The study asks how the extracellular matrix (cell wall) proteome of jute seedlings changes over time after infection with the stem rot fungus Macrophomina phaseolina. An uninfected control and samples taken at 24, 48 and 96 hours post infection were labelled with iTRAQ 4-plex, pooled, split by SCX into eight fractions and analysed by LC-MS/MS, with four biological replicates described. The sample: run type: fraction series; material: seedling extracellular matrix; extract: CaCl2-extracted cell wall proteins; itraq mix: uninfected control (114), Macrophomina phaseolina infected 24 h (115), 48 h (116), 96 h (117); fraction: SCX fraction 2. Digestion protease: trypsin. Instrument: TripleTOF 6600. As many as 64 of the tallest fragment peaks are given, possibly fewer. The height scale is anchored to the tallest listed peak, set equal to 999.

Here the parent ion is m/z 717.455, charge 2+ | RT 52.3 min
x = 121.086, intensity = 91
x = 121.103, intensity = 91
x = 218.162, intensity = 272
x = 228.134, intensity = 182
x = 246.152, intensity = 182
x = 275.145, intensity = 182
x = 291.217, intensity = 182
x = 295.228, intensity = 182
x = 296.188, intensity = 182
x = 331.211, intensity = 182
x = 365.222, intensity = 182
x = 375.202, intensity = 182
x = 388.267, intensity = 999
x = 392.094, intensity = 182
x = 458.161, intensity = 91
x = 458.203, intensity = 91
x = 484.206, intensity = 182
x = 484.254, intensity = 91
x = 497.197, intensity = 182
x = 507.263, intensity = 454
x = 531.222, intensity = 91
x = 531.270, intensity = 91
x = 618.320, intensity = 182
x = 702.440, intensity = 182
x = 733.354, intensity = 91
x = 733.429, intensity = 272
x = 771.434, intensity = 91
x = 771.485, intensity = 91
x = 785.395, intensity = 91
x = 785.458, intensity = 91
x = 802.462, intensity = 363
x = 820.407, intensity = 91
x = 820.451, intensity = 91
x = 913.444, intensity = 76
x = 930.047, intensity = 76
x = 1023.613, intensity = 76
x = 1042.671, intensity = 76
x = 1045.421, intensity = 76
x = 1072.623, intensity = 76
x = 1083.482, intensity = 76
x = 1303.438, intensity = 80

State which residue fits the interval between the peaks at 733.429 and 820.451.
The residue matching the gap of 87.022 is serine (S), residue mass 87.032.

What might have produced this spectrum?
(itraq4)-TFNLLSLLPK(itraq4) 0.98

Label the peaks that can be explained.
218.162  a1
228.134  int(NL)
246.152  b1
291.217  y1
365.222  a2
388.267  y2
507.263  b3
733.429  b5
802.462  b6-H2O
820.451  b6